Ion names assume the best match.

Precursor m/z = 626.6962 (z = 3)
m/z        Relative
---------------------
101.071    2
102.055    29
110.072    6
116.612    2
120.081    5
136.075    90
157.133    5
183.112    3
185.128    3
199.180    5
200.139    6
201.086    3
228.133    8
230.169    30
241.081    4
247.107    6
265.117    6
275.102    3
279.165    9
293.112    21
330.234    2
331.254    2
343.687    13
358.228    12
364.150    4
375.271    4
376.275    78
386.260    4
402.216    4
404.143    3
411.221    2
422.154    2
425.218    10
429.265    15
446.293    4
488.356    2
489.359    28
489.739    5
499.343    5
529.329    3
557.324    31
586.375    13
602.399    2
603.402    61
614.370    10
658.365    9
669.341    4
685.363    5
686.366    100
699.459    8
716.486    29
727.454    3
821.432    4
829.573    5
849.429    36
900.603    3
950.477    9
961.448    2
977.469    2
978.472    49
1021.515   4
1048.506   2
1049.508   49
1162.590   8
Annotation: immonium Q 101.07 | immonium E 102.06 | immonium Y 136.08 | internal AL-CO 157.13 | internal AL 185.13 | internal LN-CO 200.14 | internal EA 201.09 | internal LN 228.13 | intact tag 230.17 | internal EY-CO 265.12 | internal EY-H2O 275.10 | internal EY 293.11 | a1 330.23 | b1 358.23 | internal YEA 364.15 | y1 376.28 | internal EYE-H2O 404.14 | internal EYE 422.15 | b2 429.27 | y2 489.36 | a3 529.33 | b3 557.32 | y3-NH3 586.38 | y3 603.40 | b4-NH3 669.34 | b4 686.37 | y4-NH3 699.46 | y4 716.49 | a5 821.43 | y5 829.57 | b5 849.43 | y6 900.60 | a6 950.48 | b6-NH3 961.45 | b6 978.47 | a7 1021.52 | b7 1049.51 | b8 1162.59
Putative IDs:
1. (+229.16)-QAQEYEALLNIK(+229.16), probability 0.99
Modified residues: a TMT 6/10/11-plex tag on the N-terminus and a TMT 6/10/11-plex tag on K12
Chemical formula: C79[13C]8H142N18[15N]2O25
Mass error: +0.2 ppm
Intensity explained: 86%
Source protein: Keratin, type I cytoskeletal 18 (KRT18, P05783)
Residues: 359-370

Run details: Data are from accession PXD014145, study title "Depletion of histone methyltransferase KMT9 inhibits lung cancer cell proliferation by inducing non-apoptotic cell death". This one is from Homo sapiens. The study asks what the histone methyltransferase KMT9 does in lung cancer cells. A549 lung adenocarcinoma cells were transfected with control siRNA or siRNA against KMT9alpha (4 replicates each), and proteomes were compared by TMT multiplexing alongside RNA-Seq and functional assays. Protease: trypsin. The instrument was Q Exactive, and the fragmentation method was HCD.